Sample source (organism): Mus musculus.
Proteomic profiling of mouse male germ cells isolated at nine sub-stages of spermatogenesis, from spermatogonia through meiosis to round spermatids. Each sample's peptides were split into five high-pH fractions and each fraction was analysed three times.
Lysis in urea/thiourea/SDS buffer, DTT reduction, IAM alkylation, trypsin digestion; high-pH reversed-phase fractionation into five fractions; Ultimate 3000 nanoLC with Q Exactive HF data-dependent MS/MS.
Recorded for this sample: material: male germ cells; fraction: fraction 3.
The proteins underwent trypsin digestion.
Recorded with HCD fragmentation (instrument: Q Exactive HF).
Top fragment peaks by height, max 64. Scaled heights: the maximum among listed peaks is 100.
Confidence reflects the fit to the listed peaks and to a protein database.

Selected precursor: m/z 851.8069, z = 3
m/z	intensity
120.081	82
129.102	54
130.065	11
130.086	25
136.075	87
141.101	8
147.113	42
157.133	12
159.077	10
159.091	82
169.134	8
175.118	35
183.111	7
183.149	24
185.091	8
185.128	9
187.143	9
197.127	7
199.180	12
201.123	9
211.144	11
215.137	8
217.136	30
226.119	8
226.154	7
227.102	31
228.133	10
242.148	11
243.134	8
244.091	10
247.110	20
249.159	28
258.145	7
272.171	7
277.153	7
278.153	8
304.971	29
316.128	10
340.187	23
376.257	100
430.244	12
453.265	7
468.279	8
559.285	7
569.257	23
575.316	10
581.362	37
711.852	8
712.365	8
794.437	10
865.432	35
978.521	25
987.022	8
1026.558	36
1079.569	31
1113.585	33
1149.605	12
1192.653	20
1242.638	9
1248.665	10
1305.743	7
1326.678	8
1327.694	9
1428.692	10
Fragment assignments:
ion	m/z
y(1) +K	147.113
y(7)	865.432
y(8) +L	978.521
y(9) +T	1079.569
y(10) +L	1192.653
y(11) +L	1305.743
y(17)²⁺	987.022
b(2) +KP	226.154
b(4) +EI	468.279
b(5) +I	581.362
b(10)	1149.605
b(10)²⁺	575.316
b(11) +V	1248.665
y(1)-H2O	129.102
y(1)-NH3	130.086
y(2)-NH3	258.145
int(PEI)	340.187
int(PEII)	453.265
int(PLNED)	569.257
F immonium	120.081
Call: KPEIIPLNEDVLLTLGKEEFQK
Est. probability: 0.90
Formula: C117H193N27O36
Calculated mass: 2552.4102 Da
Precursor mass error: -4.4 ppm
Cleavages seen: 10 of 21
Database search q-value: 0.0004
Protein: Centromere protein K (Cenpk, Q9ESN5)
Protein positions: 80-101
Taxon: Mus musculus
Order not shown by the fragments: K1-P2, E3-I4, P6-D10, G16-Q21